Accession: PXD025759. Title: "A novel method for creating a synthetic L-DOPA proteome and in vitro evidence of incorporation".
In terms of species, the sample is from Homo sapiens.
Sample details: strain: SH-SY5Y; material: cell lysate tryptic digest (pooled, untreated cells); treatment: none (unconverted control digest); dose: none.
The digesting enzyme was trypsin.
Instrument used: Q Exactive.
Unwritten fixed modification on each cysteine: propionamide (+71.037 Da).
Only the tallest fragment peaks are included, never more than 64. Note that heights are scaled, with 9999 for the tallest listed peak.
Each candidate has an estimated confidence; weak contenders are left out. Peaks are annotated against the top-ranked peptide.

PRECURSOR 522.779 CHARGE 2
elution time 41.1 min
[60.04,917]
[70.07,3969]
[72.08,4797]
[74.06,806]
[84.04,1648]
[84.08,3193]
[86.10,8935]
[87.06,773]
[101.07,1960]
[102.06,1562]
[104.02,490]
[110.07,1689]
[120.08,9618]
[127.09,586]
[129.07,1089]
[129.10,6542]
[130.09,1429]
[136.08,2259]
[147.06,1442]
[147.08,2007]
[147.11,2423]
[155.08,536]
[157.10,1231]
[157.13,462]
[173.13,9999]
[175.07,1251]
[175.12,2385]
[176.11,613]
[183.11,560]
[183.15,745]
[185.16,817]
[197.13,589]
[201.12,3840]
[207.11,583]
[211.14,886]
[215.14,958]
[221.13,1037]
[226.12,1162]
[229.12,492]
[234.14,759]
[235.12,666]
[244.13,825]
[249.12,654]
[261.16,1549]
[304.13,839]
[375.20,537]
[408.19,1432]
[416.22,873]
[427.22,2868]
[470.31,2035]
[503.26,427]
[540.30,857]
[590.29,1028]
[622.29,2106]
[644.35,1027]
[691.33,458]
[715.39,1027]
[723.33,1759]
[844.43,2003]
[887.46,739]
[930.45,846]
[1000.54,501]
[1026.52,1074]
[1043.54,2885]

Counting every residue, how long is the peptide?
Its length is 9 residues.

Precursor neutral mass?
The m/z less the proton mass (1.00728), all multiplied by 2, is 1043.543 Da.

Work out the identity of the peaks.
y(1) +R (175.12); y(4) +PVV (470.31); y(5) +C (644.35); y(6) +A (715.39); y(7) +E (844.43); b(2) +TV (201.12); b(2)-H2O (183.11); a(1) (74.06); a(2) (173.13); imm P (70.07); imm V (72.08); imm E-H2O (84.04); imm E (102.06)

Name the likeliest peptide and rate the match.
TVEACPVVR
Assignment confidence: 0.99

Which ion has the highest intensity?
The ion a(2) accounts for m/z 173.13: the first 2 residues (TV), charge 1+, minus CO.

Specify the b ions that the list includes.
b2.

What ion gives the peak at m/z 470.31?
The ion at m/z 470.31 is y(4), corresponding to the last 4 residues (PVVR), charge 1+.

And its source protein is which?
Cation-independent mannose-6-phosphate receptor (IGF2R, P11717), residues 1213 to 1221.